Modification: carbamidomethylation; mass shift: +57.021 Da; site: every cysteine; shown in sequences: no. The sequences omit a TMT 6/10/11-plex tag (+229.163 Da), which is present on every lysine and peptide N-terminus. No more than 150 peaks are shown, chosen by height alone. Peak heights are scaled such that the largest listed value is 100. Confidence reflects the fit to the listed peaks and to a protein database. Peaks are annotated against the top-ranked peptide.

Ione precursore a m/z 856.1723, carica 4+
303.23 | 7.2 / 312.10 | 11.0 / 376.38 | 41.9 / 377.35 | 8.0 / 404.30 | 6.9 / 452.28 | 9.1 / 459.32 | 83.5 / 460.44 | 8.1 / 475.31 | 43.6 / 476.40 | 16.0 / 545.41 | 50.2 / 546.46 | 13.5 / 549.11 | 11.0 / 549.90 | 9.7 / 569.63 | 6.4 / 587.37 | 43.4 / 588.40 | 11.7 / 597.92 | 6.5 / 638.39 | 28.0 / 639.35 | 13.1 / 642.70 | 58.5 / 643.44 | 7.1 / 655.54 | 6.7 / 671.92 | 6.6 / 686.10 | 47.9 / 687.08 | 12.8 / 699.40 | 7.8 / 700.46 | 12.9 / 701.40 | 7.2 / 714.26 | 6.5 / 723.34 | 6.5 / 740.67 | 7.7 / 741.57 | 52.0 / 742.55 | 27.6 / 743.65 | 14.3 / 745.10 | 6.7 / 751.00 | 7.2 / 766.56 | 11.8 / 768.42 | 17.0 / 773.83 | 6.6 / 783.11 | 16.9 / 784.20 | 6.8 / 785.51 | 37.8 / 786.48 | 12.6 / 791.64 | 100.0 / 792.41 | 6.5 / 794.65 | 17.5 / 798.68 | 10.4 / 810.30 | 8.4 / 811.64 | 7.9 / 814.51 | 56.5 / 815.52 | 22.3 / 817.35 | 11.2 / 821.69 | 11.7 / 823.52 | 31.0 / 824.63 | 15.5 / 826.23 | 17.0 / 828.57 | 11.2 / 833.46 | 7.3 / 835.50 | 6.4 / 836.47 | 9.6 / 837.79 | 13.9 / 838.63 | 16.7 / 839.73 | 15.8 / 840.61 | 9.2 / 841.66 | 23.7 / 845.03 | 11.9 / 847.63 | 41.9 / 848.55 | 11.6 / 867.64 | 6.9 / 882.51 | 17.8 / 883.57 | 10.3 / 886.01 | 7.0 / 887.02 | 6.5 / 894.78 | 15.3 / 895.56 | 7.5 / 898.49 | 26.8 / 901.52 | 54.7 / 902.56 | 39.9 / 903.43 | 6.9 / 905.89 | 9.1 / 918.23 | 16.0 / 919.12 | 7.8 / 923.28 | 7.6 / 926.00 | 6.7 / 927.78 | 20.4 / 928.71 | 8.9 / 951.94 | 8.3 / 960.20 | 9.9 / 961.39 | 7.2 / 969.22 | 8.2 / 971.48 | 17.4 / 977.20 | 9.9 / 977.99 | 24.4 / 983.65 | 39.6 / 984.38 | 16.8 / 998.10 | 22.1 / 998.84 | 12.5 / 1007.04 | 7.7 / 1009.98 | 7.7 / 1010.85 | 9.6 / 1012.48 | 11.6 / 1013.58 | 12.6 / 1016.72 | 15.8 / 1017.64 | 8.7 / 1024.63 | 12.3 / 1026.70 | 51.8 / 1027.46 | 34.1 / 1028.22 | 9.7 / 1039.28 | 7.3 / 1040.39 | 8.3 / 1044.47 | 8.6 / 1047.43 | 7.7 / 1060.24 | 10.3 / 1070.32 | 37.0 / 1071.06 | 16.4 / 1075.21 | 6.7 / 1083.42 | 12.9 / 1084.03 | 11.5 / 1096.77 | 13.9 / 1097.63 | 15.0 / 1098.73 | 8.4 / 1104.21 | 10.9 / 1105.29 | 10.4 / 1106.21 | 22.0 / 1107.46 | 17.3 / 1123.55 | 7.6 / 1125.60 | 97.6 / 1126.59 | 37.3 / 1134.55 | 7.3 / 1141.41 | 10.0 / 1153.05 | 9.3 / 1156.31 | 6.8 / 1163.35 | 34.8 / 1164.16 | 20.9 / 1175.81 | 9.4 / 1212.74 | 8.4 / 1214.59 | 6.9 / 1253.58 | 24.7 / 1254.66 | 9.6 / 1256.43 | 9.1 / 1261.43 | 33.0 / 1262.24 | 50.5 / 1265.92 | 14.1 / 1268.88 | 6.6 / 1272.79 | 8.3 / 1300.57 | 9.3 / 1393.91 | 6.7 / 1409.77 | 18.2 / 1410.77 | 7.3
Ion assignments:
y1 +K 376.38
y2 +V 475.31
y3 +Y 638.39
y4 +Q 766.56
y5 +G 823.52
y6 +A 894.78
y14++ 918.23
y15++ +C 998.10
y16++ +G 1026.70
y17++ +S 1070.32
y19++ +DA 1163.35
y21++ +PV 1261.43
b3 +DSL 545.41
b5 +PV 741.57
b6 +C 901.52
b8 +PV 1097.63
b13++ 794.65
b16++ +FTT 969.22
b18++ +EV 1083.42
b12-H2O 1409.77
b13-H2O++ 785.51
a2 404.30
y7-NH3 or b17-H2O++ 1024.63
b9 or y20++ 1212.74
y1 iso1 377.35
y2 iso1 476.40
b3 iso1 546.46
y3 iso1 639.35
b5 iso1 742.55
y5 iso1 824.63
b6 iso1 902.56
b8 iso1 1098.73
b12-H2O iso1 1410.77
Possible peptides:
- DSLPVCPVDASGCFTTEVTDFAGQYVK (prob. 99%)
PTMs: only the fixed ones
Precursor error: -0.7 ppm
Matched intensity: 31%
Cleavages seen: 16 of 26
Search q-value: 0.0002
Source protein: Isoleucine--tRNA ligase, cytoplasmic (IARS1, P41252)
Residues the ladder does not order: D1-L3, P4-V5, P7-V8, D9-A10, F14-T16, E17-V18, T19-F21

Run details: Taxonomy: Homo sapiens. The protein sample was treated with trypsin for digestion. The instrument in this experiment was Orbitrap Fusion Lumos; ions were fragmented by CID. Expect fragment mass errors of up to 0.5 m/z.